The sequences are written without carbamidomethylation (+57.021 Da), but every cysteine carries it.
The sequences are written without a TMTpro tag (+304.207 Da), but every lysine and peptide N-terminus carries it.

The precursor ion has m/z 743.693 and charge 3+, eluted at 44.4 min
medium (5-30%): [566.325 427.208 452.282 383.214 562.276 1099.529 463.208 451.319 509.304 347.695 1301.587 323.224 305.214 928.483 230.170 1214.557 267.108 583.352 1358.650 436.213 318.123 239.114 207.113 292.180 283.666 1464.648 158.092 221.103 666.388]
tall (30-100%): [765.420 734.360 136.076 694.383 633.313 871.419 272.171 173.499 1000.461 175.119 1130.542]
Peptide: FGGQAYSDVEHTAVQCR (confidence 99%)
Calculated monoisotopic mass: 2228.0605 Da; Share of listed intensity explained: 79%; Bond coverage: 15 of 16; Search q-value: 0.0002; Precursor neutral mass: 2228.057 Da; Order not shown by the fragments: Q15-C16
Assignments: 136.076 imm(Y); 158.092 y1-NH3; 175.119 y1; 221.103 internal HT-H2O; 239.114 internal HT; 267.108 internal EH; 305.214 intact tag; 318.123 y2-NH3; 427.208 y7-H2O^2+; 436.213 y7^2+; 452.282 b1; 463.208 y3; 509.304 b2; 562.276 y4; 566.325 b3; 633.313 y5; 666.388 a4; 694.383 b4; 734.360 y6; 765.420 b5; 871.419 y7; 928.483 b6; 1000.461 y8; 1099.529 y9; 1130.542 b8; 1214.557 y10; 1301.587 y11; 1358.650 b10; 1464.648 y12

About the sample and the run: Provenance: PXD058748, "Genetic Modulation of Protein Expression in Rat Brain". Source species: Rattus norvegicus. Sample conditions: material: whole brain. enzyme=trypsin. The instrument in this experiment was Orbitrap Fusion; ions were fragmented by HCD.